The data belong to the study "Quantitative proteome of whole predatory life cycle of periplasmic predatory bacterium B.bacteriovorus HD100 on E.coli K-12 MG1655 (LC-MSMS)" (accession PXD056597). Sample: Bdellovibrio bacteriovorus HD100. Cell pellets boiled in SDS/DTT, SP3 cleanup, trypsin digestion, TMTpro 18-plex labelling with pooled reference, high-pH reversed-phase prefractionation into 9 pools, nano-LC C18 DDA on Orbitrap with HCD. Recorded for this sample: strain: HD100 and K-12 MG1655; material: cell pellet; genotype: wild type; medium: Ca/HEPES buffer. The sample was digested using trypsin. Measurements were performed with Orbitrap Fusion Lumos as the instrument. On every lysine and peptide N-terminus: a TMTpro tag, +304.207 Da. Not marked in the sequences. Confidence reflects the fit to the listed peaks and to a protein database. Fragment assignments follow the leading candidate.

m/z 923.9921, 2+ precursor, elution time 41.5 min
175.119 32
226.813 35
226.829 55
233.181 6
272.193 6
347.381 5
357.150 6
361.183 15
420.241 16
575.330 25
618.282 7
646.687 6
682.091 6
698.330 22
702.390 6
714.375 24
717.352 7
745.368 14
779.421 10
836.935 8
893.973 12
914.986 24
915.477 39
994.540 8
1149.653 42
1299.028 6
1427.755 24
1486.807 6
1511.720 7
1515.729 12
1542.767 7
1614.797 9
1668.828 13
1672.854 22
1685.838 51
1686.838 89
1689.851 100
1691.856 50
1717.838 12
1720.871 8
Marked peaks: y1 +R = 175.119, y3 +AD = 361.183, y5 +QE = 618.282, y6 +V = 717.352, y7 +K = 1149.653, y7^2 = 575.330, y9 +YD = 1427.755, y9^2 = 714.375, b1 +D = 420.241, b3 +YD = 698.330, b7 = 1486.807, b8^2 +A = 779.421, b9 +D = 1672.854, b9^2 = 836.935, prec-H2O^2 = 914.986, prec-NH3^2 = 915.477
Ranking: {"DYDKVQEADR": "99%"}
Theoretical neutral mass: 1845.9718 Da; Error: -1.2 ppm; Share of listed intensity explained: 38%; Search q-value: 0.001; Protein's organism: Bdellovibrio bacteriovorus; Precursor neutral mass: 1845.970 Da